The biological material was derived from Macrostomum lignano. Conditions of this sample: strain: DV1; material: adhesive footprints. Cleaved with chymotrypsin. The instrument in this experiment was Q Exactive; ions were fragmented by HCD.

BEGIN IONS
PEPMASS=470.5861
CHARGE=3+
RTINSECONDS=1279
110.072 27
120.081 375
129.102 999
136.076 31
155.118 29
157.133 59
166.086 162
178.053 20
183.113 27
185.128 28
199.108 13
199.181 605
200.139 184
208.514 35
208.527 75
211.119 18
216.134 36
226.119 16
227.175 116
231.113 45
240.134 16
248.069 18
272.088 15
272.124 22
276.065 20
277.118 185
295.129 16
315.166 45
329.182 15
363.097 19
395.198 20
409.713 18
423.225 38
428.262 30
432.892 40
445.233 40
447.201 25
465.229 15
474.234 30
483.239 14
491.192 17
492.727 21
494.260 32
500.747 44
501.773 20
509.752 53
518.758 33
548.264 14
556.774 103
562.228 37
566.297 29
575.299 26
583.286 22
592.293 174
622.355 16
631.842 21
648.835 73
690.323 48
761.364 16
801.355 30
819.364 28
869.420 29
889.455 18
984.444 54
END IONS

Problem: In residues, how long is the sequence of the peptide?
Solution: The peptide is 12 residues long.

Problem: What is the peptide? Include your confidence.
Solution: LLAKDC[+57.0215]SKAKEF, 0.99

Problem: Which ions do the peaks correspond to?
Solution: 166.086 is y1+, 295.129 is y2+, 423.225 is y3+, 494.260 is y4+, 622.355 is y5+, 869.420 is y7+, 984.444 is y8+, 492.727 is y8++, 556.774 is y9++, 592.293 is y10++, 395.198 is y10+++, 648.835 is y11++, 432.892 is y11+++, 227.175 is b2+, 277.118 is y2-H2O+, 548.264 is y9-NH3++, 583.286 is y10-H2O++, 199.181 is a2+, 157.133 is LA-CO internal, 185.128 is LA internal, 200.139 is AK internal, 216.134 is SK internal, 248.069 is C[+57.0215]S internal, 276.065 is DC[+57.0215] internal, 315.166 is AKD internal, 329.182 is AKE internal, 363.097 is DC[+57.0215]S internal, 447.201 is C[+57.0215]SKA internal, 491.192 is KDC[+57.0215]S internal, 120.081 is immonium F